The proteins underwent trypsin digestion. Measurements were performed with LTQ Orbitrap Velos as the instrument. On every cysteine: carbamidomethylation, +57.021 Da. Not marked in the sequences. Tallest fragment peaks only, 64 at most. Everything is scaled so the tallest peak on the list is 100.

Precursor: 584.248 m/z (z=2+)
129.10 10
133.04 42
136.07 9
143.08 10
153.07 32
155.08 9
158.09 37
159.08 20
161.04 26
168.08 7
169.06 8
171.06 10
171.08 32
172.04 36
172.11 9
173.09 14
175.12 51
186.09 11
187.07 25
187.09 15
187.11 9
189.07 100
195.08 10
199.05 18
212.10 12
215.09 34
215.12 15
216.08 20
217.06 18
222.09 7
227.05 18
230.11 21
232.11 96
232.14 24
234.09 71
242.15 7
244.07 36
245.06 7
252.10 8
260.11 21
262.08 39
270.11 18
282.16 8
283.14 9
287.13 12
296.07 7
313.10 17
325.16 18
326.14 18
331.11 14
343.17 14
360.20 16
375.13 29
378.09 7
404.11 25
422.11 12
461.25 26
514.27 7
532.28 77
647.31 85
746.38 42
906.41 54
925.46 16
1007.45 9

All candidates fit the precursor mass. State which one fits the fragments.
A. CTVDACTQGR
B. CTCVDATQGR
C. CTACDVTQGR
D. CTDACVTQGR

B

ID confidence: 0.99
Annotation: 133.04 = a(1); 155.08 = internal AT-H2O; 158.09 = y(1)-NH3; 159.08 = internal DA-CO; 173.09 = internal AT; 175.12 = y(1); 186.09 = internal QG; 187.07 = internal DA; 212.10 = internal TQ-H2O; 215.12 = y(2)-NH3; 230.11 = internal TQ; 232.11 = internal CV-CO; 232.14 = y(2); 234.09 = a(2); 244.07 = b(2)-H2O; 260.11 = internal CV; 262.08 = b(2); 287.13 = internal TQG; 343.17 = y(3)-NH3; 360.20 = y(3); 375.13 = internal CVD; 404.11 = b(3)-H2O; 422.11 = b(3); 461.25 = y(4); 514.27 = y(5)-H2O; 532.28 = y(5); 647.31 = y(6); 746.38 = y(7); 906.41 = y(8); 1007.45 = y(9)